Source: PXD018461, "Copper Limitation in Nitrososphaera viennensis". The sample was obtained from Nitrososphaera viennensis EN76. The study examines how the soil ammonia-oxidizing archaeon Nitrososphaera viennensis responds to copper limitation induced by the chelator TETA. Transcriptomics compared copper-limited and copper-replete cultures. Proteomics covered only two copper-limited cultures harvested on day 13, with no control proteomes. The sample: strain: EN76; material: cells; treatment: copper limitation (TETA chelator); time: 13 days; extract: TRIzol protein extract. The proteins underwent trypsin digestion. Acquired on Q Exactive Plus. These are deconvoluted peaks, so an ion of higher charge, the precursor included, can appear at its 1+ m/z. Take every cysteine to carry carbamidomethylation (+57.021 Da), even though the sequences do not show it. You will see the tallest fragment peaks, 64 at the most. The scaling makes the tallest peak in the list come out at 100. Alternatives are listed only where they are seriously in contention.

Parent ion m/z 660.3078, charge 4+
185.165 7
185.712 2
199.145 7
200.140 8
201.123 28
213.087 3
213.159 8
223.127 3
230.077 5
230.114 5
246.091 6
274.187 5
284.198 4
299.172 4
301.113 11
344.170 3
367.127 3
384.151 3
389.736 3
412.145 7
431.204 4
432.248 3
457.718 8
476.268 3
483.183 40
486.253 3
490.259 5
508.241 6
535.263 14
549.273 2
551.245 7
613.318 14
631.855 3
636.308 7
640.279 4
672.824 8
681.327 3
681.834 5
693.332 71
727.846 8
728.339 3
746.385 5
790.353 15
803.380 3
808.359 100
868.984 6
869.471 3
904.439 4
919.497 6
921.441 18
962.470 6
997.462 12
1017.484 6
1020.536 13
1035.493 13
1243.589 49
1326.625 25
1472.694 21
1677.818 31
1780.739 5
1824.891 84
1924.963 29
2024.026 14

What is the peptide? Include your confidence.
YRGVHWDTVETQMNIDGTSSWR
P(correct): 0.99

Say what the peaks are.
535.263 [y4+]; 636.308 [y5+]; 693.332 [y6+]; 808.359 [y7+]; 921.441 [y8+]; 1035.493 [y9+]; 476.268 [b4+]; 613.318 [b5+]; 457.718 [b7++]; 508.241 [b8++]; 1243.589 [b10+]; 672.824 [b11++]; 1472.694 [b12+]; 344.170 [y2-NH3+]; 431.204 [y3-NH3+]; 790.353 [y7-H2O+]; 1017.484 [y9-H2O+]; 803.380 [y14-H2O++]; 997.462 [b8-H2O+]; 1326.625 [b11-H2O+]; 727.846 [b12-H2O++]; 728.339 [b12-NH3++]; 201.123 [internal TV]; 230.114 [internal TQ]; 246.091 [internal MN]